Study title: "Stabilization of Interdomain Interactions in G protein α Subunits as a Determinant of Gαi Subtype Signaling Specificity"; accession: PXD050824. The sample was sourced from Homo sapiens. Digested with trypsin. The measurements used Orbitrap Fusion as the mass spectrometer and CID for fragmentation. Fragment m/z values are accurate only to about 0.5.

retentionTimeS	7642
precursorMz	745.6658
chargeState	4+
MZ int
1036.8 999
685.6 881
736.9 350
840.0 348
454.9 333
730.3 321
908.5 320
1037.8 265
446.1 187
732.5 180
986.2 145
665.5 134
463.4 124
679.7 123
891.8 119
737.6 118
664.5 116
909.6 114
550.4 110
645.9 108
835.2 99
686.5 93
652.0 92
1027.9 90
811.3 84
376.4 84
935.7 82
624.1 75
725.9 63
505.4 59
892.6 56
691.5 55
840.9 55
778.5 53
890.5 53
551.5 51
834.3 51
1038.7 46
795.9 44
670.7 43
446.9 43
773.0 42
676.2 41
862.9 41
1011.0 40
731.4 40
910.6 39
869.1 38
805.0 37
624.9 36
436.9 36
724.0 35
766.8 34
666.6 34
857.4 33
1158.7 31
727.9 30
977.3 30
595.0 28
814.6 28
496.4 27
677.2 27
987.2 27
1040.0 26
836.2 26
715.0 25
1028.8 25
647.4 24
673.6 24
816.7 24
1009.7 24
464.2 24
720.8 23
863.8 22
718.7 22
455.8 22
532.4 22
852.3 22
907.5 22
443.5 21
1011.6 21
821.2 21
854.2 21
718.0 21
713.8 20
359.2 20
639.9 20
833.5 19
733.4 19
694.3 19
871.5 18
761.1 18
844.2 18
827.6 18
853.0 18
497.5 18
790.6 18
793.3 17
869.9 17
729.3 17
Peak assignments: y1 +K(tmt) at 376.4, y2 +S at 463.4, y3 +S at 550.4, y4 +N at 664.5, y5 +F at 811.3, y6 +P at 908.5, y6^2 at 454.9, b5 at 814.6, b8^2 +ASK(tmt) at 665.5, b9^2 +E at 730.3, b11^2 +PI at 835.2, b13^2 +NS at 935.7, b14^2 +T at 986.2, b15^2 +T at 1036.8, b17^2 +PF at 1158.7, y3-H2O at 532.4, y6-H2O at 890.5, y2+i at 464.2, y3+i at 551.5, y6+i at 909.6
Call: (tmt)-IGEVWASK(tmt)EPINSTTPFNSSK(tmt)
Reliability: 0.99
PTMs: a TMT 6/10/11-plex tag on the N-terminus, a TMT 6/10/11-plex tag on K8 and a TMT 6/10/11-plex tag on K21
Error: +0.6 ppm
Share of listed intensity explained: 39%
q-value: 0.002
Species: Homo sapiens
Measured neutral mass: 2978.634 Da